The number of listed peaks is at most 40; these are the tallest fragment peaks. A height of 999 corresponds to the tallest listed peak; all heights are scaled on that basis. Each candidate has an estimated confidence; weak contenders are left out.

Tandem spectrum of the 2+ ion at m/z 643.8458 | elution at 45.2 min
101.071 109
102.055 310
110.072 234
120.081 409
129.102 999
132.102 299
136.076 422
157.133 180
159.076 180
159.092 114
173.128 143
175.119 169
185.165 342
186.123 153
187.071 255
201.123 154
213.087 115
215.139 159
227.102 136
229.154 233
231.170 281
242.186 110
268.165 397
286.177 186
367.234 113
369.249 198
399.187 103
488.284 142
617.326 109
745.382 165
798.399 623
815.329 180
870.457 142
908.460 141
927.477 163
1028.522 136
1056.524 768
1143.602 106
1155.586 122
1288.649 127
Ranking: {"KLPSDVTEGEVI": "high"}
Chemical formula: C56H95N13O21; Calculated mass: 1285.6765 Da; Cleavages seen: 5 of 11; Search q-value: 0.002; Protein match: Polypyrimidine tract-binding protein 1 (Ptbp1, P17225); Position in protein: 64-75; Protein's organism: Mus musculus
Assigned peaks:
101.071 109 n/a
102.055 310 immonium E
110.072 234 n/a
120.081 409 n/a
129.102 999 n/a
132.102 299 y(1)
136.076 422 n/a
157.133 180 n/a
159.076 180 n/a
159.092 114 n/a
173.128 143 n/a
175.119 169 n/a
185.165 342 n/a
186.123 153 n/a
187.071 255 n/a
201.123 154 n/a
213.087 115 n/a
215.139 159 n/a
227.102 136 n/a
229.154 233 n/a
231.170 281 y(2)
242.186 110 b(2)
268.165 397 n/a
286.177 186 n/a
367.234 113 n/a
369.249 198 n/a
399.187 103 n/a
488.284 142 n/a
617.326 109 n/a
745.382 165 n/a
798.399 623 n/a
815.329 180 n/a
870.457 142 b(8)
908.460 141 n/a
927.477 163 b(9)
1028.522 136 a(10)
1056.524 768 b(10)
1143.602 106 n/a
1155.586 122 b(11)
1288.649 127 n/a

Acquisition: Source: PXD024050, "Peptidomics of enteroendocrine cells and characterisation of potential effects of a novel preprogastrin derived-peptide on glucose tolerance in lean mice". Sample from Mus musculus. Which protease was used? None; the peptides were measured undigested. Instrument: Q Exactive.